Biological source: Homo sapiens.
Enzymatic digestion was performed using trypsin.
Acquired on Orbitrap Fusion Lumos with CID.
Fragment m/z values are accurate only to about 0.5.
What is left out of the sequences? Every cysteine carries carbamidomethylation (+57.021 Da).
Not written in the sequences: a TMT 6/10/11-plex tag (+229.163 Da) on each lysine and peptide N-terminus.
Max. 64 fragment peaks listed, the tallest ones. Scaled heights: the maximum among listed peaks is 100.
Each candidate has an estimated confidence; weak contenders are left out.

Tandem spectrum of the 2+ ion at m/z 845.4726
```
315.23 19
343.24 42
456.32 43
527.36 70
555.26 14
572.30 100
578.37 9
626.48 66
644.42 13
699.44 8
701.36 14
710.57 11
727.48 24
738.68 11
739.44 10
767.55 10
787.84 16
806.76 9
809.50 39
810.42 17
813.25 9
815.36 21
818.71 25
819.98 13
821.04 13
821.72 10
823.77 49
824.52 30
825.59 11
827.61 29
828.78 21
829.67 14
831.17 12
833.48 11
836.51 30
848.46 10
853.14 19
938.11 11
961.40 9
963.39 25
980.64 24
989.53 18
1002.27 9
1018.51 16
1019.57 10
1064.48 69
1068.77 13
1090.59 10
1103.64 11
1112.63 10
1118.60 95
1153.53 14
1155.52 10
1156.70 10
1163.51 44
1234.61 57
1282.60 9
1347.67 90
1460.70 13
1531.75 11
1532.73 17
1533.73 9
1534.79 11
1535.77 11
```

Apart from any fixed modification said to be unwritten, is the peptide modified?
No, none to report.

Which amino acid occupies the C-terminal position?
Arginine, written R.

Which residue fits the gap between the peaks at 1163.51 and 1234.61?
Between the peaks lies a gap of 71.10, matching alanine (A), for which the residue mass is 71.04.

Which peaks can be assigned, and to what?
a1: 315.23
b1: 343.24
b2: 456.32
b3: 527.36
y5-NH3: 555.26
y5: 572.30
b4: 626.48
a5: 699.44
y6: 701.36
b5: 727.48
b6-H2O: 824.52
b6-H2O+i: 825.59
precursor-H2O(2+): 836.51
y7: 848.46
y8: 963.39
b7: 989.53
y9: 1064.48
a8: 1090.59
b8: 1118.60
y10: 1163.51
y11: 1234.61
y12: 1347.67

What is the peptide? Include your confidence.
ILAVTDFEPTQAR
ID confidence: 0.99

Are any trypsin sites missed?
No site was missed.

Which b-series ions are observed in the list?
b1, b2, b3, b4, b5, b7 and b8.

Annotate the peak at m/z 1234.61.
At m/z 1234.61 the ion is y11, which denotes the last 11 residues (AVTDFEPTQAR), charge 1+.